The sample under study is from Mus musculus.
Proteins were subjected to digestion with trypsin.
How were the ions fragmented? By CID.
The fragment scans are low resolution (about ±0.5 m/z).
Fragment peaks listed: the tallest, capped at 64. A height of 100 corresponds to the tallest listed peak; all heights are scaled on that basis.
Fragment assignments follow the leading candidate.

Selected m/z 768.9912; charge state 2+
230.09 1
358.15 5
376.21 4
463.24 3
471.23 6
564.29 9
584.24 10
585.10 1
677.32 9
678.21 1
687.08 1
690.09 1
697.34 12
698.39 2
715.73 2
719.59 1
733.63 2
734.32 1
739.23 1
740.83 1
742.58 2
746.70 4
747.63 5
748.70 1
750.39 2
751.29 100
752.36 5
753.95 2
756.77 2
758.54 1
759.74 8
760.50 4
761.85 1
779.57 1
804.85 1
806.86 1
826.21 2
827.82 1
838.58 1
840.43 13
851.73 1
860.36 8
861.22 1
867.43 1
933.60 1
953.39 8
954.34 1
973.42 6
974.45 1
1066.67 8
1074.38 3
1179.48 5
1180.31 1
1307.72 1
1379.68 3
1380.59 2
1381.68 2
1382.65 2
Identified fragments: y1 +K[TMT6plex] = 376.21 | y2 +S = 463.24 | y3 +T = 564.29 | y4 +L = 677.32 | y5 +Y = 840.43 | y6 +L = 953.39 | y7 +L = 1066.67 | b2 +[TMT6plex]-QL = 471.23 | b3 +L = 584.24 | b4 +L = 697.34 | b5 +Y = 860.36 | b6 +L = 973.42 | precursor-H2O^2+ = 759.74 | b3 isotope = 585.10 | y4 isotope = 678.21 | b4 isotope = 698.39 | b5 isotope = 861.22 | y6 isotope = 954.34 | b6 isotope = 974.45
Peptide candidates:
* [TMT6plex]-QLLLYLTSK[TMT6plex] [99%]
PTMs: a TMT 6/10/11-plex tag on the N-terminus and a TMT 6/10/11-plex tag on K9
Molecular formula: C67[13C]8H127N13[15N]2O18
Theoretical neutral mass: 1535.9693 Da
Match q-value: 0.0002
Protein's organism: Mus musculus
Neutral mass: 1535.968 Da